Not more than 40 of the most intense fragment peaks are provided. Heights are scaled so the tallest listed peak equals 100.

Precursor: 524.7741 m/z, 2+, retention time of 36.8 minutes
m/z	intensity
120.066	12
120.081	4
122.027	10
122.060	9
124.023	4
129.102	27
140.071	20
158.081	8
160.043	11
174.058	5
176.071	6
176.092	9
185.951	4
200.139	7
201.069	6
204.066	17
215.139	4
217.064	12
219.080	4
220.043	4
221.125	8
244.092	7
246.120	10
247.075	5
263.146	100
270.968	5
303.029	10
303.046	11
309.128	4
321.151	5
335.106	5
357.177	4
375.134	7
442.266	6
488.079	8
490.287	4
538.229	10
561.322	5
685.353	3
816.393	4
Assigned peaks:
120.07	y1 +T
490.29	y4 +KEL
561.32	y5 +A
247.08	b2 +MD
375.13	b3 +Q
816.39	b7
215.14	y2-18
219.08	a2
Hits:
  MDQLAKELT, 90%
Theoretical neutral mass: 1047.5270 Da
Precursor error: +6.3 ppm
Intensity explained: 11%
Backbone bonds with an ion: 6 of 8
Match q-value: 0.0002
Neutral mass: 1047.534 Da
Termini: one end was not made by the enzyme
Order not fixed by the main ion series: M1-D2, K6-E7

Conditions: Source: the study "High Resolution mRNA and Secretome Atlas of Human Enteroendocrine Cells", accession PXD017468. The sample under study is from Homo sapiens. Experimental condition: material: organoid conditioned medium; treatment: forskolin; dose: 10 µM; time: 24 h secretion after 5 days differentiation; extract: 10 kDa filtrate, endogenous peptides. The protease used was trypsin. Spectra from Q Exactive HF, fragmentation method HCD.